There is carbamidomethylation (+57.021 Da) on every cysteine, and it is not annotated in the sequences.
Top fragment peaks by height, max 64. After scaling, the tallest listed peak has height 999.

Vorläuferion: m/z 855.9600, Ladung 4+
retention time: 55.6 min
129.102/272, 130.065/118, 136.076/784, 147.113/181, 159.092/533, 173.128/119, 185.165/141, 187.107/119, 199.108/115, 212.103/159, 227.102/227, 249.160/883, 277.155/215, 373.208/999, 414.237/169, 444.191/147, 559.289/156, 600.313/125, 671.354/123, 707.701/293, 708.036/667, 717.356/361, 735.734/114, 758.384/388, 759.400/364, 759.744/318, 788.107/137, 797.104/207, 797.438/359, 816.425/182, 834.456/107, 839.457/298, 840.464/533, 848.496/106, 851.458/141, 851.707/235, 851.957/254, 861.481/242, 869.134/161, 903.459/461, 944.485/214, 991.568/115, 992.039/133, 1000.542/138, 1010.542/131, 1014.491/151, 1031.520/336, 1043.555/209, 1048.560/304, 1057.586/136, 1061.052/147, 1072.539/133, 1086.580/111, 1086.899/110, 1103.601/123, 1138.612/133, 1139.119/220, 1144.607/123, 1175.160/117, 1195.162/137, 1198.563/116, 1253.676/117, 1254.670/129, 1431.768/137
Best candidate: [Acetyl]-YIDENQDRYIKKLAKWVAIQSVSAWPEK
How sure: fairly high
Precursor mass error: +6.8 ppm; Cleavages seen: 9 of 27; Observed mass: 3419.811 Da
Marked peaks:
129.10  y(1)-H2O
136.08  imm(Y)
147.11  y(1)
159.09  imm(W)
187.11  y(3)^2
373.21  y(3)
559.29  y(4)
717.36  y(6)
759.74  b(18)^3
797.44  b(19)^3
816.43  y(7)
851.46  precursor-H2O^4
851.71  precursor-NH3^4
851.96  precursor-NH3^4 M+1
869.13  b(21)^3
903.46  y(8)
1014.49  y(9)-NH3
1031.52  y(9)
1103.60  b(17)^2
1139.12  b(18)^2
1144.61  y(10)
1431.77  b(24)^2

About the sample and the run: The material is from Homo sapiens. The enzyme used for digestion was trypsin. The data were collected using HCD fragmentation.